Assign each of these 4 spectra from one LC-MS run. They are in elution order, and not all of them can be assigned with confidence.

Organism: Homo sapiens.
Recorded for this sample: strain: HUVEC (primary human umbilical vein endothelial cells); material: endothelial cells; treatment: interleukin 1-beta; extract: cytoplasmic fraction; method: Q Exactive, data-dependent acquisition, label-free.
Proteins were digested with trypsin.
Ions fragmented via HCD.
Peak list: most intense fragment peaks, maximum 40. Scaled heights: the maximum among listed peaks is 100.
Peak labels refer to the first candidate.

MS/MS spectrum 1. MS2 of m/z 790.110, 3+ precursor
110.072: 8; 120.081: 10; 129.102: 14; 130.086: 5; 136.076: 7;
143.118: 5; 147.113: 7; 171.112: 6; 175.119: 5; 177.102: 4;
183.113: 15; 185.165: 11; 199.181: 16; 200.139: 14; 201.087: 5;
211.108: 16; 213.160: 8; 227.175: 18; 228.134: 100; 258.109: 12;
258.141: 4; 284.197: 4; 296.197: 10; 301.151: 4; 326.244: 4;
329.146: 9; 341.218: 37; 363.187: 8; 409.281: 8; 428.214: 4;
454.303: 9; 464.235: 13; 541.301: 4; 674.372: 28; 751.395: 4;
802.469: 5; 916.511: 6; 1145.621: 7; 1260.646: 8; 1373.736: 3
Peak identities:
147.113 → y_1 +K
363.187 → y_3 +SE
464.235 → y_4 +T
674.372 → y_6 +PI
802.469 → y_7 +K
916.511 → y_8 +N
1145.621 → y_10 +TQ
1260.646 → y_11 +D
1373.736 → y_12 +I
751.395 → y_14^2+ +GA
228.134 → b_2 +LN
341.218 → b_3 +I
454.303 → b_4 +I
129.102 → y_1-H2O
130.086 → y_1-NH3
211.108 → b_2-NH3
200.139 → a_2
143.118 → int(VA-CO)
171.112 → int(VA)
185.165 → int(IV-CO)
199.181 → int(II-CO)
201.087 → int(AE)
213.160 → int(IV)
227.175 → int(II)
258.109 → int(AEG)
284.197 → int(IVA)
326.244 → int(IIV)
329.146 → int(AEGA)
Candidate: LNIIIVAEGAIDTQNKPITSEK as its M+1 isotope
Probability: 0.90
Neutral mass: 2367.308 Da (M+1 peak); Residues whose order the peaks leave open: L1-N2, I5-E8, G9-A10, T13-Q14, P17-I18, S20-E21

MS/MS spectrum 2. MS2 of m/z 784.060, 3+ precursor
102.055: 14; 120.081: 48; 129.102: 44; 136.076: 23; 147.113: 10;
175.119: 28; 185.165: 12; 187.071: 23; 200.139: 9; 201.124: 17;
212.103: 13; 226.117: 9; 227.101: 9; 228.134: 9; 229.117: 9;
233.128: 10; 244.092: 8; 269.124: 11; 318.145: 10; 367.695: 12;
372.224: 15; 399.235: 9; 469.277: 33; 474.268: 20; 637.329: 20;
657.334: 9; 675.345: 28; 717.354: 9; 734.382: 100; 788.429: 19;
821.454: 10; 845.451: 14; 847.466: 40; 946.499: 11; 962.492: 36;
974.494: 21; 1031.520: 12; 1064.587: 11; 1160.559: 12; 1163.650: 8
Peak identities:
175.119 → y_1 +R
474.268 → y_4 +GLE
637.329 → y_5 +Y
734.382 → y_6 +P
367.695 → y_6^2+
847.466 → y_7 +L
962.492 → y_8 +D
399.235 → b_3 +ELR
675.345 → b_5 +FE
788.429 → b_6 +I
845.451 → b_7 +G
974.494 → b_8 +E
1031.520 → b_9 +G
1160.559 → b_10 +E
717.354 → y_6-NH3
657.334 → b_5-H2O
102.055 → a_1
946.499 → a_8
187.071 → int(GE)
200.139 → int(NL-CO)
201.124 → int(LD-CO)
228.134 → int(NL)
229.117 → int(LD)
244.092 → int(EN)
318.145 → int(PYG)
120.081 → imm(F)
136.076 → imm(Y)
Candidate: ELRFEIGEGENLDLPYGLER as its M+1 isotope
Probability: 0.45
Next best: ELRFEIGEGEN(+0.98)LDLPYGLER (confidence 0.40)
A deamidated peptide is hard to tell from a heavier isotope of the unmodified one.
Neutral mass: 2349.158 Da (M+1 peak)

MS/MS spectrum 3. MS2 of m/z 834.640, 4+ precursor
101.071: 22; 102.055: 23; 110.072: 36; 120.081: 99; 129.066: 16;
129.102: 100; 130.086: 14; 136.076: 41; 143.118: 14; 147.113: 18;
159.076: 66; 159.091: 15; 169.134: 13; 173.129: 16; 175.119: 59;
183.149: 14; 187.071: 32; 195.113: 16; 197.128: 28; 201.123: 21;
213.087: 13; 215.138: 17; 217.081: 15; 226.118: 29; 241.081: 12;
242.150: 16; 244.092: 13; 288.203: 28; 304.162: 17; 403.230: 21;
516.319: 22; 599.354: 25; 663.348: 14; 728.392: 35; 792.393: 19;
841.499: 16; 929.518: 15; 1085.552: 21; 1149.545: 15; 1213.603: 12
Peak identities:
175.119 → y_1 +R
304.162 → y_2 +E
403.230 → y_3 +V
516.319 → y_4 +L
663.348 → y_5 +M(+15.99)
792.393 → y_6 +E
1149.545 → y_9 +DEL
187.071 → b_2 +DA
244.092 → b_3 +G
599.354 → y_5-CH4SO
728.392 → y_6-CH4SO
1085.552 → y_9-CH4SO
1213.603 → y_10-CH4SO
159.076 → a_2
101.071 → imm(Q)
102.055 → imm(E)
Candidate: DAGDKDKEQELSEEDKQLQDELEM(+15.99)LVER
Probability: 0.90
Neutral mass: 3334.531 Da; Residues whose order the peaks leave open: D1-A2, D4-Q19, D20-L22

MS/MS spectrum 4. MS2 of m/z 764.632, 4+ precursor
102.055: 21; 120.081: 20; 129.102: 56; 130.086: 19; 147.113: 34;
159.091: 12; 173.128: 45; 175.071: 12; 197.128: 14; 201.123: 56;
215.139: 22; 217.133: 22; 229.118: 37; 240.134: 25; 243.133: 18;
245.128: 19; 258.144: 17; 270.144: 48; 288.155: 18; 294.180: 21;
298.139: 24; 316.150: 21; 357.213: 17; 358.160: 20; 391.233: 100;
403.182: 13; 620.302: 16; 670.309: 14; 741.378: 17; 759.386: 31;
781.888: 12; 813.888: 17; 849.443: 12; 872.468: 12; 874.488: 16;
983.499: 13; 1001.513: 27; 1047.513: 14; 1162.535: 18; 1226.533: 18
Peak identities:
147.113 → y_1 +K
294.180 → y_2 +F
391.233 → y_3 +P
620.302 → y_5 +ND
849.443 → y_7 +TK
1226.533 → y_10 +DDM(+15.99)
670.309 → y_11^2+ +L
813.888 → y_14^2+ +SSL
258.144 → b_2 +EK
357.213 → b_3 +V
759.386 → b_7
872.468 → b_8 +L
1001.513 → b_9 +E
129.102 → y_1-H2O
130.086 → y_1-NH3
1047.513 → y_9-CH4SO
1162.535 → y_10-CH4SO
781.888 → y_14-CH4SO^2+
240.134 → b_2-H2O
741.378 → b_7-H2O
983.499 → b_9-H2O
102.055 → a_1
173.128 → int(SI-CO)
175.071 → int(SS)
201.123 → int(SI)
215.139 → int(LE-CO)
217.133 → int(PF-CO)
229.118 → int(ID)
243.133 → int(LE)
245.128 → int(PF)
270.144 → int(SSI-H2O)
288.155 → int(SSI)
298.139 → int(SID-H2O)
316.150 → int(SID)
358.160 → int(DLE)
403.182 → int(SSID)
120.081 → imm(F)
Candidate: EKVSSIDLEIDSLSSLLDDM(+15.99)TKNDPFK
Probability: 0.99
Neutral mass: 3054.499 Da; Residues whose order the peaks leave open: E1-K2, S4-D7, I10-L13, S14-L16, D18-M20, T21-K22, N23-D24